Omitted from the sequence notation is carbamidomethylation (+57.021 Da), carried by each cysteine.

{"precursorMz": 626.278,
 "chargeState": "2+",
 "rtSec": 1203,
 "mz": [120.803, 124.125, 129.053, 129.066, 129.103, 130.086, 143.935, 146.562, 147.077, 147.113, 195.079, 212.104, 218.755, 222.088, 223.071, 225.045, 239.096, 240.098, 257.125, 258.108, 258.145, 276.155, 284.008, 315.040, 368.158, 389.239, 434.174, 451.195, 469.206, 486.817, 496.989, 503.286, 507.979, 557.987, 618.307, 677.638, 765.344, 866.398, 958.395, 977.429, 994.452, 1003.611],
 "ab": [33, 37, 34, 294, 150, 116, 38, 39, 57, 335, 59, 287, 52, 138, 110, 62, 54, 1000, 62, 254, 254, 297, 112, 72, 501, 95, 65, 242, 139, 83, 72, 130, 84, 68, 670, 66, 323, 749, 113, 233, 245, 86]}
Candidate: EQQTM[Oxidation]DNLEK [0.99]
PTMs: oxidation on M5 | Theoretical neutral mass: 1250.5449 Da | Explained intensity: 72% | From protein: Tripartite motif-containing protein 55 (TRIM55, Q9BYV6) | Residues: 13-22 | Taxon: Homo sapiens | Order not fixed by the main ion series: E1-Q2
Assignments: 129.103 y(1)-H2O, 130.086 y(1)-NH3, 147.113 y(1), 240.098 b(2)-H2O, 257.125 internal QQ, 258.108 b(2), 258.145 y(2)-H2O, 276.155 y(2), 368.158 b(3)-H2O, 389.239 y(3), 469.206 b(4)-H2O, 503.286 y(4), 618.307 y(5), 765.344 y(6), 866.398 y(7), 958.395 b(8)-H2O, 977.429 y(8)-NH3, 994.452 y(8)

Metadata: Sample: Homo sapiens. Digestion enzyme: trypsin. Fragmentation by HCD.